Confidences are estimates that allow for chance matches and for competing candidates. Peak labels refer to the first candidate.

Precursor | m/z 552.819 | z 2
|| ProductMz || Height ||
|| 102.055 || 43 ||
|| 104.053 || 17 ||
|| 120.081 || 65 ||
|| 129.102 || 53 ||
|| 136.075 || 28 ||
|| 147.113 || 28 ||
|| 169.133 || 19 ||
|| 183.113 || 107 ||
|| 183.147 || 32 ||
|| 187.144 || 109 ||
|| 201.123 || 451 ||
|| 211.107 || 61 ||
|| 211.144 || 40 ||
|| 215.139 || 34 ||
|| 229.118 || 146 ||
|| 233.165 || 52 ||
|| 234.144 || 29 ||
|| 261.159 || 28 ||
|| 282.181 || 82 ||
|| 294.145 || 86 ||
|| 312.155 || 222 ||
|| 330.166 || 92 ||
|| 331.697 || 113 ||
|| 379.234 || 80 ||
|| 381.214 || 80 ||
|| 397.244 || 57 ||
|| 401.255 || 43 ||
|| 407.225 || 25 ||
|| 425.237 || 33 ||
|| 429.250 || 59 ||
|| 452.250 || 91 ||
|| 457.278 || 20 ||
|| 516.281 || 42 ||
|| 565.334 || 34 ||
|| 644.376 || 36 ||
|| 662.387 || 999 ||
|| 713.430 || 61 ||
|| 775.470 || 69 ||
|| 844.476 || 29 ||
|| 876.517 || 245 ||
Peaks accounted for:
102.055  a1
120.081  imm F
129.102  y1-H2O
147.113  y1
183.147  internal IP-CO
187.144  internal TI-CO
201.123  a2
211.107  b2-H2O
211.144  internal IP
215.139  internal TI
229.118  b2
234.144  y2
282.181  internal PLA
312.155  b3-H2O
330.166  b3
331.697  y6^2
379.234  y7-H2O^2
381.214  y3
425.237  b4-H2O
429.250  internal PLAF
452.250  y4
516.281  internal PLAFS
565.334  y5
644.376  y6-H2O
662.387  y6
775.470  y7
876.517  y8
Call: EVTIPLAFSK (confidence 99%)
Chemical formula: C52H85N11O15 | Monoisotopic mass: 1103.6227 Da | Matched intensity: 85% | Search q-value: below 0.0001 | Precursor neutral mass: 1103.623 Da | Residues whose order the peaks leave open: E1-V2

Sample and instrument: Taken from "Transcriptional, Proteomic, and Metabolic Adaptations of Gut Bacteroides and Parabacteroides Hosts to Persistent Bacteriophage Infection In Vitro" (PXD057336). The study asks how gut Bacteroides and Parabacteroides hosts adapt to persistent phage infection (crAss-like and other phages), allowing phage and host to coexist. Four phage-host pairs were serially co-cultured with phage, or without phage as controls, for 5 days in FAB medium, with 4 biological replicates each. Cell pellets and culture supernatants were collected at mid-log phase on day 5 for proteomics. Digestion protease: trypsin. Acquisition details: instrument Orbitrap Exploris 480, fragmentation HCD.